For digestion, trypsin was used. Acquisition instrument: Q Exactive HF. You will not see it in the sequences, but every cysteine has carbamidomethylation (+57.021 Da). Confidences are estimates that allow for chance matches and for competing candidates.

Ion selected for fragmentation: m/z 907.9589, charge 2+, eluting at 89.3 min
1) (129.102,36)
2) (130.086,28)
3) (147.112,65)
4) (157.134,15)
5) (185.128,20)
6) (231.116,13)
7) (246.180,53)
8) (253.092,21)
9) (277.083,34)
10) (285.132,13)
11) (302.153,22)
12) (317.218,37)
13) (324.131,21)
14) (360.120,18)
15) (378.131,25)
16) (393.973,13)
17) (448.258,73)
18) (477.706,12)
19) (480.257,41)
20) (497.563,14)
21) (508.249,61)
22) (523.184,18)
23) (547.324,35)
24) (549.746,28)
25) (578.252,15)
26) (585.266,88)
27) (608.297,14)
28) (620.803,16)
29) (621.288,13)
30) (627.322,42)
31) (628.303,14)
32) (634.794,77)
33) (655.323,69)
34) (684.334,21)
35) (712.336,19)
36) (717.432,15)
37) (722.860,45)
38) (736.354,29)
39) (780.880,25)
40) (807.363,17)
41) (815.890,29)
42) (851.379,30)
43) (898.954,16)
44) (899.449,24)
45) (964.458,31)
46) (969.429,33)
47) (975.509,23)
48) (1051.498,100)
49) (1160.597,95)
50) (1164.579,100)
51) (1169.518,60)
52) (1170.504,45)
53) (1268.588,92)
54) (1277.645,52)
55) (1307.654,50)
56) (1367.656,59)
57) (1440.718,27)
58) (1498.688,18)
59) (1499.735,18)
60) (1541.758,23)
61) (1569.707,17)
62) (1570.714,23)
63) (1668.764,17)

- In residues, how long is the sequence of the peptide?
  The peptide has 17 residues.

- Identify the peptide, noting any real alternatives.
  AIADHFGQEEAVVMAVK 0.99

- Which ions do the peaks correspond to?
  y11 1160.60, b12 1268.59, b11++ 585.27, b12++ 634.79, y4 448.26, b6 655.32, y1 147.11, b5 508.25, b11 1169.52, b13 1367.66, y2 246.18, y12 1307.65, y13++ 722.86, a6 627.32, a5 480.26, y3 317.22, y1-H2O 129.10, y5 547.32, b9 969.43, y15++ 815.89, y1-NH3 130.09, b10++ 549.75, precursor-NH3++ 899.45, y14-H2O 1541.76, b15 isotope 1570.71, y9 975.51, int. VMA 302.15, b13++ 684.33, int. DH 253.09, int. ADH 324.13, b2 185.13, b7 712.34, b14 1498.69, b15 1569.71, precursor-H2O++ 898.95, a2 157.13, y7 717.43, int. VM 231.12, int. HF 285.13